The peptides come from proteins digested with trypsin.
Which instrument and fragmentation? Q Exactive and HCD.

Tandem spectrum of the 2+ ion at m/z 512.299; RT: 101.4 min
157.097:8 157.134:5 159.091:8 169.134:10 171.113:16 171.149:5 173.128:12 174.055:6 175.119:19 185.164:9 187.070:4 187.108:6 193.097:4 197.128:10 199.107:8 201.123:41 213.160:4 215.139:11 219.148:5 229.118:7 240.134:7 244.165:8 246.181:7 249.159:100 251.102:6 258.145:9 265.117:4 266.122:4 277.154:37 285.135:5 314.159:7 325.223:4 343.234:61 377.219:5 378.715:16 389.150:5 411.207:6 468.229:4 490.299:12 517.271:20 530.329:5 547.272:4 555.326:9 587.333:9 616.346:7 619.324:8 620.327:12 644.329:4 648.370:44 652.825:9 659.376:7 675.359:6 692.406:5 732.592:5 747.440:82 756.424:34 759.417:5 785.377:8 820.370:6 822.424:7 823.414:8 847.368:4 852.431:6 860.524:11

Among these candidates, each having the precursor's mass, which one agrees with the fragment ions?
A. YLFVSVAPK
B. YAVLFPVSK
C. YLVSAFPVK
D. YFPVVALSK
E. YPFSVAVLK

Candidate C.

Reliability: 99%
Peak labels: 169.134 is int(PV-CO) | 185.164 is int(LV-CO) | 187.108 is int(VS) | 197.128 is int(PV) | 213.160 is int(LV) | 240.134 is int(VSA-H2O) | 246.181 is y2 | 249.159 is a2 | 258.145 is int(VSA) | 277.154 is b2 | 325.223 is y3-H2O | 343.234 is y3 | 490.299 is y4 | 648.370 is y6 | 747.440 is y7 | 860.524 is y8